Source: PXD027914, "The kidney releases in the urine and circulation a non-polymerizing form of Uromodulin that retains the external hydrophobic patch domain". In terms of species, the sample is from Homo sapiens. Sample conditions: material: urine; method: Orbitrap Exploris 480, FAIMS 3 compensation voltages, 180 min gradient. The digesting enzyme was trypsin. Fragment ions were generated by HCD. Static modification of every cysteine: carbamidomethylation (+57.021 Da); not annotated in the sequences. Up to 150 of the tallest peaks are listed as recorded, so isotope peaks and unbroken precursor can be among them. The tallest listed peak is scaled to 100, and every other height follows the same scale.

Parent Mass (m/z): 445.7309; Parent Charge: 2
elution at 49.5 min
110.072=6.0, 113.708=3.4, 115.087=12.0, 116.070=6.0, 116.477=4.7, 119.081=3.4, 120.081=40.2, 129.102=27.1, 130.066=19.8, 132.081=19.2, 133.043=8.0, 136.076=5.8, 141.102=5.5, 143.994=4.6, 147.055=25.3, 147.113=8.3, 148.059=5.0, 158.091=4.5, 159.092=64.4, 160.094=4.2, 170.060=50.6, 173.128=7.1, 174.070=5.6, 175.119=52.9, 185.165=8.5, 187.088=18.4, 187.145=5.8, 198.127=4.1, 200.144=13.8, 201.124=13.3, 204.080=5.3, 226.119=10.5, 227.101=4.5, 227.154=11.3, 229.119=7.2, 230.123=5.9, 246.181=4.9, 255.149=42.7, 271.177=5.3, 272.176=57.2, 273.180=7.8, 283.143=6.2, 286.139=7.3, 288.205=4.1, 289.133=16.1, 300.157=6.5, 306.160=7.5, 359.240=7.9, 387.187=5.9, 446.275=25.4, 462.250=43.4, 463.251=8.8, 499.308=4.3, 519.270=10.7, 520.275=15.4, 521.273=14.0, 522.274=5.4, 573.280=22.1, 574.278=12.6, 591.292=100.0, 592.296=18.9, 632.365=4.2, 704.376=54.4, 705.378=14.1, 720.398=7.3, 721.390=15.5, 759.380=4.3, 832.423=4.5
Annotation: 175.119 y1 +R, 306.160 y2 +M, 462.250 y4 +GV, 591.292 y5 +E, 704.376 y6 +I, 158.091 y1-NH3, 289.133 y2-NH3, 573.280 y5-H2O, 272.176 a2, 286.139 internal EGV, 300.157 internal IEG, 159.092 Imm-W, 160.094 Imm-W 13C, 273.180 a2 13C, 463.251 y4 13C, 574.278 y5-H2O 13C, 592.296 y5 13C, 705.378 y6 13C
Potential peptides:
1) WIEGVMR: 99%
Modified residues: none
Monoisotopic mass: 889.4480 Da
Mass error: -0.9 ppm
Bonds covered: 5 of 6
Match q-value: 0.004
Source protein: Plasminogen (PLG, P00747)
Protein positions: 802-808
Organism: Homo sapiens
Neutral mass: 889.447 Da
Peptide ends: one end was not made by the enzyme